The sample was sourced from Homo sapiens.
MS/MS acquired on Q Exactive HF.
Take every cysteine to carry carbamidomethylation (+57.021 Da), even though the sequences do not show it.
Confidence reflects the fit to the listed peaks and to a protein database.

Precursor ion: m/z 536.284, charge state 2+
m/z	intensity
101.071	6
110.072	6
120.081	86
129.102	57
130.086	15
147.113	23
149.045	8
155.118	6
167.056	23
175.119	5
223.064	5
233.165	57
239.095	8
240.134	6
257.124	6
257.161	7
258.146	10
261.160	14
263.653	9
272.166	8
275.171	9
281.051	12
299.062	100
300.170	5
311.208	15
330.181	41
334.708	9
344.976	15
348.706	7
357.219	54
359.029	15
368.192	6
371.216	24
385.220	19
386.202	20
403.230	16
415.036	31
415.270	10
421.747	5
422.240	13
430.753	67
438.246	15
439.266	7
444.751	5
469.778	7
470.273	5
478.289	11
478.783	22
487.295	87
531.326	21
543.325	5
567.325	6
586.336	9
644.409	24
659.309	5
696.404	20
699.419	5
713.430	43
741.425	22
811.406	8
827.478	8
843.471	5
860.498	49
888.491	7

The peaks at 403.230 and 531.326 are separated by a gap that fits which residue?
The step is 128.096; lysine (K) has residue mass 128.095 and matches it.

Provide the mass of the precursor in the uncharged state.
The m/z less the proton mass (1.00728), all multiplied by 2, is 1070.553 Da.

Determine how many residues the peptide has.
The peptide has 8 residues.

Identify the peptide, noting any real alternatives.
LFS[Phospho]LKQQK, very high

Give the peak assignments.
{"147.113": "y1", "275.171": "y2", "403.230": "y3", "531.326": "y4", "644.409": "y5", "811.406": "y6", "261.160": "b2", "129.102": "y1-18", "130.086": "y1-17", "257.161": "y2-18", "258.146": "y2-17", "385.220": "y3-18", "386.202": "y3-17", "713.430": "y6-98", "357.219": "y6-98(2+)", "860.498": "y7-98", "430.753": "y7-98(2+)", "330.181": "b3-98", "699.419": "b6-98", "827.478": "b7-98", "233.165": "a2", "487.295": "precursor-98(2+)", "257.124": "internal QQ", "101.071": "imm(Q)", "120.081": "imm(F)"}

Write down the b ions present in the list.
b2.

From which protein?
NEDD8-conjugating enzyme Ubc12 (UBE2M, P61081), residues 4 to 11.

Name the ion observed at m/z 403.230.
m/z 403.230 is labelled y3, which refers to the last 3 residues (QQK), charge 1+.